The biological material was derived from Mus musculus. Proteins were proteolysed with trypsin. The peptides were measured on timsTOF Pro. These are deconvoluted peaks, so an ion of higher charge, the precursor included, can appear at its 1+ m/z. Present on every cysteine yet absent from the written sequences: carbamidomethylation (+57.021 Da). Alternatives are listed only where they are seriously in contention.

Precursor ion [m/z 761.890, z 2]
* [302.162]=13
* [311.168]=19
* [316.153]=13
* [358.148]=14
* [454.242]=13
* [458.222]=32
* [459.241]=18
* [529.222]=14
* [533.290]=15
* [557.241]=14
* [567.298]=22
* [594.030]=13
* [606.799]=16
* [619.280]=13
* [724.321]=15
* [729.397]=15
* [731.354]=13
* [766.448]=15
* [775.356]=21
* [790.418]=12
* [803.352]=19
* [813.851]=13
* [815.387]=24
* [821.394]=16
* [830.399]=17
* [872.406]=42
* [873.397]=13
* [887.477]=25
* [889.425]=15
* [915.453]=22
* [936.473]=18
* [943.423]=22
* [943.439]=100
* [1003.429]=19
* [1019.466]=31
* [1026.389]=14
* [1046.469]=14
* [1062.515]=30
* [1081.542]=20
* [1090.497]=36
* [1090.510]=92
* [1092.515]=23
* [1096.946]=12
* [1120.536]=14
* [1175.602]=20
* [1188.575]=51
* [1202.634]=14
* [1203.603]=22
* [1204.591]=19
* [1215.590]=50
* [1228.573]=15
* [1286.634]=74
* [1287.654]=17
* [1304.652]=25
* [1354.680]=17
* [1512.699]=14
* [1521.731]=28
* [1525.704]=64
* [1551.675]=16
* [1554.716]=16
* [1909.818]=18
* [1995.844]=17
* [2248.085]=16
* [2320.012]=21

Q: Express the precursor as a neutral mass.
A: 1521.765 Da = 2 × (m/z − 1.00728).

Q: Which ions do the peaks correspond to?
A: {"y13": 1354.680, "b8": 815.387, "b9": 872.406, "b10": 943.439, "b11": 1090.510, "b12": 1203.603, "b13": 1304.652, "b13-H2O": 1286.634, "a10": 915.453, "a11": 1062.515, "a12": 1175.602}

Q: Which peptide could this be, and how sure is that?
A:
1) APFAAHGYGAFLTLS: 0.99

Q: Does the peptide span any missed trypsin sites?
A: No missed sites.

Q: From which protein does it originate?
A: Proteasome subunit beta type-2 (Psmb2, Q9R1P3), residues 127 to 141.